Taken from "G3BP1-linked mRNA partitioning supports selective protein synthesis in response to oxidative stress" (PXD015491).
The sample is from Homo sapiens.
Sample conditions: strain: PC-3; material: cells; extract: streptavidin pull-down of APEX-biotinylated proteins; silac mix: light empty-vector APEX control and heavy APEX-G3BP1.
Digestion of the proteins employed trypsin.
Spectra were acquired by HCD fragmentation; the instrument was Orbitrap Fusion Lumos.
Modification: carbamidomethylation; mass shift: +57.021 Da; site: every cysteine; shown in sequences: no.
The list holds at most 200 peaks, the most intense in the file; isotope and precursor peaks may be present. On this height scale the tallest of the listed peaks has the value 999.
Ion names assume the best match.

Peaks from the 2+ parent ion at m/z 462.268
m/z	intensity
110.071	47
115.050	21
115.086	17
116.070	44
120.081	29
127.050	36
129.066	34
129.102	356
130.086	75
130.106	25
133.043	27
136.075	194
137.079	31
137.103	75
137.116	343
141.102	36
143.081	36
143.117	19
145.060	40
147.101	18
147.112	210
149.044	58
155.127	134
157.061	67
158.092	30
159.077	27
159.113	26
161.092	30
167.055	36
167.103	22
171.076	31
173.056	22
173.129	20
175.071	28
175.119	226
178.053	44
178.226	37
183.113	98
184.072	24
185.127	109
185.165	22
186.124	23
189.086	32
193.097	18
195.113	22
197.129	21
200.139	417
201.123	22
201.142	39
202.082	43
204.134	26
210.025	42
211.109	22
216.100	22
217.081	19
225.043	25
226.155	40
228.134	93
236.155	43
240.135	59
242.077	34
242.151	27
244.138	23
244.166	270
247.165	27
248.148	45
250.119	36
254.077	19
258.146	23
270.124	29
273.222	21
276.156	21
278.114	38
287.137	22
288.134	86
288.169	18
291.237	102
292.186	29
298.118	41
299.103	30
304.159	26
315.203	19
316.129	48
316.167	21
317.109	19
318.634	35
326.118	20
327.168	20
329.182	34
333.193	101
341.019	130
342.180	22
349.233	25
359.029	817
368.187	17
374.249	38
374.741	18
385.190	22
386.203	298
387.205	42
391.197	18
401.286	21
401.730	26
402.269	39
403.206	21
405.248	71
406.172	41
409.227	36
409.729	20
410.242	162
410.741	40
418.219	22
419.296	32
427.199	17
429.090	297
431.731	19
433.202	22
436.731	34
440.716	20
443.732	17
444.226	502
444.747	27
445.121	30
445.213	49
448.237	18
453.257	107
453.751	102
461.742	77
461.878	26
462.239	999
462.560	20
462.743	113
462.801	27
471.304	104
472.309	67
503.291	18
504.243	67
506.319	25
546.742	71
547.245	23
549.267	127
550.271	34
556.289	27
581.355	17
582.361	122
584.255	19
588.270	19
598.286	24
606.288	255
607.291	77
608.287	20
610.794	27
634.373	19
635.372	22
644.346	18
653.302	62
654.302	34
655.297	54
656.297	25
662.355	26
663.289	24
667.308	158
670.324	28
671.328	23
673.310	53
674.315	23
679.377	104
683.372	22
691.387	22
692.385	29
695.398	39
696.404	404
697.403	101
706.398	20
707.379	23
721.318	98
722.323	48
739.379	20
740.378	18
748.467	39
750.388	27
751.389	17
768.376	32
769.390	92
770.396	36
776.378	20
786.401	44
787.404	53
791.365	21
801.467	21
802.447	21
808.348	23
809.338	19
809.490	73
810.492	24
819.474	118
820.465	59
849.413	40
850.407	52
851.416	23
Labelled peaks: 155.127 is y1+; 291.237 is y2+; 419.296 is y3+; 582.361 is y4+; 696.404 is y5+; 809.490 is y6+; 405.248 is y6++; 228.134 is b2+; 342.180 is b3+; 137.116 is y1-H2O+; 401.286 is y3-H2O+; 402.269 is y3-NH3+; 679.377 is y5-NH3+; 211.109 is b2-NH3+; 200.139 is a2+; 453.751 is prec-NH3++; 391.197 is int LNY; 406.172 is int NYQ; 136.075 is imm(Y); 137.079 is imm(Y) 13C; 201.142 is a2+ 13C; 697.403 is y5+ 13C; 810.492 is y6+ 13C
Possible identities:
  NLNYQK(+8)K(+8) (confidence 99%)
Modified residues: a heavy SILAC label on K6 and a heavy SILAC label on K7 | Molecular formula: C28[13C]12H66N8[15N]4O12 | Theoretical neutral mass: 922.5207 Da | Backbone bonds with an ion: 6 of 6 | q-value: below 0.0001 | From protein: Methylcrotonoyl-CoA carboxylase beta chain, mitochondrial (MCCC2, Q9HCC0) | Residues: 293-299